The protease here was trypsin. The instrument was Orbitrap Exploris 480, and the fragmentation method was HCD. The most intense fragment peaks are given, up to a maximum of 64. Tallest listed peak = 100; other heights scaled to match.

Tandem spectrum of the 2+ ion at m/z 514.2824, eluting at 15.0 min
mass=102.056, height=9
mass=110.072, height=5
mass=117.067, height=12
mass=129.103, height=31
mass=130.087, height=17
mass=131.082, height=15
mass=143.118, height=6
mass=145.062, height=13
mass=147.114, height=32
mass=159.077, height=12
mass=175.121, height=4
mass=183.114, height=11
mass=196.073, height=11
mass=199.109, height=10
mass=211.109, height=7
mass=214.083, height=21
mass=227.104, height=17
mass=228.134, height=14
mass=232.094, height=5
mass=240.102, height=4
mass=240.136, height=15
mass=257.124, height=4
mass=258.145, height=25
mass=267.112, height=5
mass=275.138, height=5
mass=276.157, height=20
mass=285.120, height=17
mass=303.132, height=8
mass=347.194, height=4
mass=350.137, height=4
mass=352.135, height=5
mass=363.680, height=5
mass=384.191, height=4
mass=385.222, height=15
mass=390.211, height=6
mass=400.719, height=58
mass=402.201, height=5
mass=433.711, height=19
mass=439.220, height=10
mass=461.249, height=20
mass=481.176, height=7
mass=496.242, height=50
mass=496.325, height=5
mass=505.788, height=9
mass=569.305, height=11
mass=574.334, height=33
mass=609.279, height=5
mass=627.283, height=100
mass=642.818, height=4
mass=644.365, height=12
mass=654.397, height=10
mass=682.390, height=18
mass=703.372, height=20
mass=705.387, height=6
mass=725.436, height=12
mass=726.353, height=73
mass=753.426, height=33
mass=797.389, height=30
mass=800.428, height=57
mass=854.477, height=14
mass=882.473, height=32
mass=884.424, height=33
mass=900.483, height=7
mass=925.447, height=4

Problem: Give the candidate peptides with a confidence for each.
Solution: {"LNPEIASQR": "very strong, 99%"}

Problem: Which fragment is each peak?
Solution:
  102.056 Imm-E
  175.121 y1
  211.109 b2-NH3
  228.134 b2
  390.211 y3
  400.719 y7^2
  461.249 y4
  574.334 y5
  703.372 y6
  800.428 y7
Likely co-fragmented peptide: GSSAVMGYEK (2+, m/z 514.74): b2 145.062, y1 147.114, b3 232.094, y2 276.157, b4 303.132, b5 402.201, y3 439.220, y4 496.242, y5 627.283, y6 726.353, y7 797.389, y8 884.424